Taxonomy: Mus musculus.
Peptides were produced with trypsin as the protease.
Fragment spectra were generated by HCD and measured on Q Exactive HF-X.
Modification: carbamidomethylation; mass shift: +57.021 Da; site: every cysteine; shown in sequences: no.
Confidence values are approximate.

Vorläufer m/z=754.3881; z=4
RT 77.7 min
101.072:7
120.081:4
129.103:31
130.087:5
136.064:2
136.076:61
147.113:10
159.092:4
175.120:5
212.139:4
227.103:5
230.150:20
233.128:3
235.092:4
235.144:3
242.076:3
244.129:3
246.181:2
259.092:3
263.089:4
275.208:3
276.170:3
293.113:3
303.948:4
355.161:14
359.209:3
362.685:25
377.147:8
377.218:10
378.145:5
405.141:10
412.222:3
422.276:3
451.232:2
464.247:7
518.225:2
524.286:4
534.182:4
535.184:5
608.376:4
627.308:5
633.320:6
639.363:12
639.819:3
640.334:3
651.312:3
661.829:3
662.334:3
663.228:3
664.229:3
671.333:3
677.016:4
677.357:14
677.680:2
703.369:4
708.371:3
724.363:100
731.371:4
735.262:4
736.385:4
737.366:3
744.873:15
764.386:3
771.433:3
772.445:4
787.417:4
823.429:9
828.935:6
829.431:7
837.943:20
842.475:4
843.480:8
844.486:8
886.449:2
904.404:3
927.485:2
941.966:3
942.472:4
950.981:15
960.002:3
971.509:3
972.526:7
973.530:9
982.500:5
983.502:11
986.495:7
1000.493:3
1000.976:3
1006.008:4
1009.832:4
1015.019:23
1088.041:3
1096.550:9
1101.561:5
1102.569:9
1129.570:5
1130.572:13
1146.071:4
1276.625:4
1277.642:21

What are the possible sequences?
KFIWTNHKFNVSATPEQYVPYSTTR, probability 0.99

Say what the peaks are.
m/z 101.072: imm(Q)
m/z 120.081: imm(F)
m/z 136.076: imm(Y)
m/z 159.092: imm(W)
m/z 175.120: y1
m/z 227.103: internal PE
m/z 276.170: b2
m/z 355.161: internal PEQ
m/z 359.209: y3-H2O
m/z 362.685: y6 2+
m/z 377.218: y3
m/z 412.222: y7 2+
m/z 464.247: y4
m/z 518.225: internal PEQY
m/z 627.308: y5
m/z 661.829: y11-H2O 2+
m/z 662.334: y11-H2O 2+ isotope
m/z 677.016: b17 3+
m/z 724.363: y6
m/z 731.371: b18 3+
m/z 764.386: b19 3+
m/z 787.417: b13 2+
m/z 823.429: y7
m/z 828.935: b14-H2O 2+
m/z 829.431: b14-NH3 2+
m/z 837.943: b14 2+
m/z 927.485: b7
m/z 942.472: b16-NH3 2+
m/z 950.981: b16 2+
m/z 986.495: y8
m/z 1006.008: b17-H2O 2+
m/z 1015.019: b17 2+
m/z 1088.041: b18-NH3 2+
m/z 1096.550: b18 2+
Likely co-fragmented peptide: TKFFGTFPGNYVK (2+), giving y1 147.113, b2 230.150, y2 246.181, b4 524.286, y9 982.500, b9 983.502, y10 1129.570